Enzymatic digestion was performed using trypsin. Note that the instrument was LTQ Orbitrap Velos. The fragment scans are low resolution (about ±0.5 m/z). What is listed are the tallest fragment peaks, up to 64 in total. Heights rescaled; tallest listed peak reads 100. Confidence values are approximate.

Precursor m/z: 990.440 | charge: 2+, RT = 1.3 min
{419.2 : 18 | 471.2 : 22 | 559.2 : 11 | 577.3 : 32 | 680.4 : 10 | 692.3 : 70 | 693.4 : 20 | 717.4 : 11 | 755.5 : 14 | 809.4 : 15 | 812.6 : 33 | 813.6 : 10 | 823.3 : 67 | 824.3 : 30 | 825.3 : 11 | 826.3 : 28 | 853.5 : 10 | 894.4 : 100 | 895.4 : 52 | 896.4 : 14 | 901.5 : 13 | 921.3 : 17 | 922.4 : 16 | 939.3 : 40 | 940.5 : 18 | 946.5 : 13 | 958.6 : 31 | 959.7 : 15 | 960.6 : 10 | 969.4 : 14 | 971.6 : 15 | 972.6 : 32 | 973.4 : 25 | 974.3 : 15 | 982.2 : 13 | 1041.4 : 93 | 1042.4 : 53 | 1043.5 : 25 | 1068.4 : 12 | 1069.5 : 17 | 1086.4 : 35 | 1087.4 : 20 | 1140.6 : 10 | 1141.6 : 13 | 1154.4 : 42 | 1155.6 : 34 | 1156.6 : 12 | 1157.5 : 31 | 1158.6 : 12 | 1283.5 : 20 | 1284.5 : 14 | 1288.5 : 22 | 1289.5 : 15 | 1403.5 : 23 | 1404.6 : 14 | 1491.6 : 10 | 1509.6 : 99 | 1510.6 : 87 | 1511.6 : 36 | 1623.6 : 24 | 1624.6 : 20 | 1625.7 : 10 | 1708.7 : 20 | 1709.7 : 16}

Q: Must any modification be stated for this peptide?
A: Yes. The peptide carries the following: oxidation on M16.

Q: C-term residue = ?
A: Arginine (R).

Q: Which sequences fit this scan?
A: ADGINPEELFAMDSAM[Oxidation]PR
Confidence: 99%

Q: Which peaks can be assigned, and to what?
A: y3 at 419.2, b5 at 471.2, y5-H2O at 559.2, y5 at 577.3, b7-NH3 at 680.4, y6 at 692.3, y6 isotope at 693.4, y13²⁺ at 755.5, b8-NH3 at 809.4, y14²⁺ at 812.6, y7 at 823.3, y7 isotope at 824.3, b8 at 826.3, y8 at 894.4, y8 isotope at 895.4, b9 at 939.3, b9 isotope at 940.5, y9 at 1041.4, y9 isotope at 1042.4, b10-H2O at 1068.4, b10-NH3 at 1069.5, b10 at 1086.4, b10 isotope at 1087.4, y10 at 1154.4, y10 isotope at 1155.6, b11 at 1157.5, b11 isotope at 1158.6, y11 at 1283.5, y11 isotope at 1284.5, b12 at 1288.5, b12 isotope at 1289.5, b13 at 1403.5, b13 isotope at 1404.6, y13-H2O at 1491.6, y13 at 1509.6, y13 isotope at 1510.6, y14 at 1623.6, y14 isotope at 1624.6, b16 at 1708.7, b16 isotope at 1709.7